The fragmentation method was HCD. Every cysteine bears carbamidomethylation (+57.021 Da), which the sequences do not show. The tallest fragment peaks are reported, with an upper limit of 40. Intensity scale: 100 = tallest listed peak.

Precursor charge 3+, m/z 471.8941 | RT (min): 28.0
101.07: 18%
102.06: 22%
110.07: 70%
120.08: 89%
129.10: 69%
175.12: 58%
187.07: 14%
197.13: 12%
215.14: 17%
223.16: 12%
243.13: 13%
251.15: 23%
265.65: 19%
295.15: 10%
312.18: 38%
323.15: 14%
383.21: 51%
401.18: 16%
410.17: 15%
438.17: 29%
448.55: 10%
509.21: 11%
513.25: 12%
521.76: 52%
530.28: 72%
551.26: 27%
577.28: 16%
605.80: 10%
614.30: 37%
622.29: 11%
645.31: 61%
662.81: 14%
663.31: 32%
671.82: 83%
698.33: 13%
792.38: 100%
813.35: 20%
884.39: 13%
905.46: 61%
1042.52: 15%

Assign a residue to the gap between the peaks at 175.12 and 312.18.
With a residue mass of 137.06, histidine (H) matches the gap of 137.06.

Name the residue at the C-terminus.
Residue: arginine (R).

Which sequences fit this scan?
- AN(deam)GQHLFDFAHR (very high)

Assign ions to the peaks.
175.12 is y1 | 312.18 is y2 | 383.21 is y3 | 530.28 is y4 | 265.65 is y4²⁺ | 645.31 is y5 | 792.38 is y6 | 905.46 is y7 | 1042.52 is y8 | 521.76 is y8²⁺ | 614.30 is y10²⁺ | 671.82 is y11²⁺ | 187.07 is b2 | 509.21 is b5 | 622.29 is b6 | 884.39 is b8 | 295.15 is y2-NH3 | 577.28 is y9-NH3²⁺ | 662.81 is y11-H2O²⁺ | 663.31 is y11-NH3²⁺ | 223.16 is int(HL-CO) | 251.15 is int(HL) | 323.15 is int(GQH) | 410.17 is int(FDF) | 438.17 is int(N(deam)GQH) | 101.07 is imm Q | 110.07 is imm H | 120.08 is imm F

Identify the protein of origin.
Galectin-4 (LGALS4, P56470), residues 289 to 300.

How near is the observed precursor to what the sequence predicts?
The computed m/z is 471.8935; the error is therefore +1.4 ppm.